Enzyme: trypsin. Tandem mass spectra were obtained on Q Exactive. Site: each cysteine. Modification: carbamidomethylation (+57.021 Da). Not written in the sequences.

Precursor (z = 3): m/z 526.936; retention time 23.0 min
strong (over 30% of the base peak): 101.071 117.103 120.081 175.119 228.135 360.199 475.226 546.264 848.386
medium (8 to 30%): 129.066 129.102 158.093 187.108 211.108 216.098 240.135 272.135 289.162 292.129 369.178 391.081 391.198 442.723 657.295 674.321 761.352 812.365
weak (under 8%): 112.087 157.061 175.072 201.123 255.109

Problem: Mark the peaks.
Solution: 175.119 y1 +R; 289.162 y2 +N; 360.199 y3 +A; 475.226 y4 +D; 546.264 y5 +A; 674.321 y6 +Q; 761.352 y7 +S; 848.386 y8 +S; 228.135 b2 +VQ; 158.093 y1-NH3; 272.135 y2-NH3; 657.295 y6-NH3; 211.108 b2-NH3; 157.061 internal-SS-H2O; 175.072 internal-SS; 187.108 internal-VS; 201.123 internal-LS; 216.098 internal-SQ; 292.129 internal-SGF; 391.198 internal-SGFV; 101.071 Q immonium; 112.087 R-NH3 immonium; 120.081 F immonium

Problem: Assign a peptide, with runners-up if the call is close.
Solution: VQLSGFVSSQADANR (prob. 0.99)

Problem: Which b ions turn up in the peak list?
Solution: b2.

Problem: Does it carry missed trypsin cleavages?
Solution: No site was missed.